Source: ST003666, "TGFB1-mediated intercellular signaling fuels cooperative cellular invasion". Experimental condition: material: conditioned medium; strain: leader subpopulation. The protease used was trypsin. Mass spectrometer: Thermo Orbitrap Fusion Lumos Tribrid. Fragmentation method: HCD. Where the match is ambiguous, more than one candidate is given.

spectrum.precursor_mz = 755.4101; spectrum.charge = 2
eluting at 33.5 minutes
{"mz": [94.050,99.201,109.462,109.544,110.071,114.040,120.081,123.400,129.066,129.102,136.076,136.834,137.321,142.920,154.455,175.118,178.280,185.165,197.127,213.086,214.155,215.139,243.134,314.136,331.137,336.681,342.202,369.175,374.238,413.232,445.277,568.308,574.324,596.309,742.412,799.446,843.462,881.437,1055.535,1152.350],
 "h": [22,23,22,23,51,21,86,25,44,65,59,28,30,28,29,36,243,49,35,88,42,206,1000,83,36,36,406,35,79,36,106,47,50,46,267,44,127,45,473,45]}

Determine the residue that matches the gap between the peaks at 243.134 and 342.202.
The observed gap, 99.068, agrees with the residue mass of valine (V), 99.068.

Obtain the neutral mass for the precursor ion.
1508.806 Da, where the mass equals 2 times (m/z − 1.00728).

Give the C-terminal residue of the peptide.
That is lysine (K).

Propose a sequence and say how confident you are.
IEVIPDTPAEAGGLK
Conf.: firm
Other possibilities: n/a

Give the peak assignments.
| m/z | ion |
|---|---|
| 243.134 | b(2) |
| 1055.535 | y(11) |
| 342.202 | b(3) |
| 742.412 | y(8) |
| 215.139 | a(2) |
| 843.462 | y(9) |
| 445.277 | y(5) |
| 213.086 | PD internal |
| 314.136 | PDT internal |
| 374.238 | y(4) |
| 129.102 | y(1)-H2O |
| 574.324 | y(6) |
| 129.066 | AG internal |
| 413.232 | y(9)-H2O 2+ |
| 369.175 | PAEA internal |